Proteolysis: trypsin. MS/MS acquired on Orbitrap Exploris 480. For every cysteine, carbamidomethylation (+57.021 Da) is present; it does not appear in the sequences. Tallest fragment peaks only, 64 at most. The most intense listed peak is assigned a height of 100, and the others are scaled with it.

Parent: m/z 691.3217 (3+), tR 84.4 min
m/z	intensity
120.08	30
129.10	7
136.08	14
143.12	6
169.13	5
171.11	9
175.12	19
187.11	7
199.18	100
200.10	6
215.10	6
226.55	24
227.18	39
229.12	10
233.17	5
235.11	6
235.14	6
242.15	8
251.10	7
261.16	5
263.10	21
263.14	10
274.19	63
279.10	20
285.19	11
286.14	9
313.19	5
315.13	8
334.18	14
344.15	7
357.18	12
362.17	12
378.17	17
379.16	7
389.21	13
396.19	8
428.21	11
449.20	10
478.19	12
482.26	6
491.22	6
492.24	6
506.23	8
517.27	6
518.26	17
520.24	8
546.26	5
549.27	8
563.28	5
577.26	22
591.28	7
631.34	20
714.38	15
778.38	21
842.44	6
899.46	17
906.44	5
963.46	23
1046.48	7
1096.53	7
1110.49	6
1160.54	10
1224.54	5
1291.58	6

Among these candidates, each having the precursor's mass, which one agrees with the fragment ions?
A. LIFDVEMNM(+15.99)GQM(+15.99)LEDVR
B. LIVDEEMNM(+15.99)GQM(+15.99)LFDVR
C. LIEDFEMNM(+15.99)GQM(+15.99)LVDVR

The answer is A. Per candidate, the matched b and y ions number 11 for A, 4 for B and 4 for C.

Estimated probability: 98%
Matched peaks: 120.08 = imm(F), 175.12 = y1, 187.11 = int. DV-CO, 199.18 = a2, 215.10 = int. DV, 227.18 = b2, 229.12 = int. VE, 233.17 = int. IF-CO, 235.11 = int. FD-CO, 261.16 = int. IF, 263.10 = int. FD, 274.19 = y2, 344.15 = int. DVE, 362.17 = int. FDV, 389.21 = y3, 491.22 = int. FDVE, 518.26 = y4, 631.34 = y5, 714.38 = y6-CH4SO, 778.38 = y6, 842.44 = y7-CH4SO, 899.46 = y8-CH4SO, 906.44 = y7, 963.46 = y8, 1110.49 = y9, 1160.54 = y10-CH4SO, 1224.54 = y10, 1291.58 = y11-CH4SO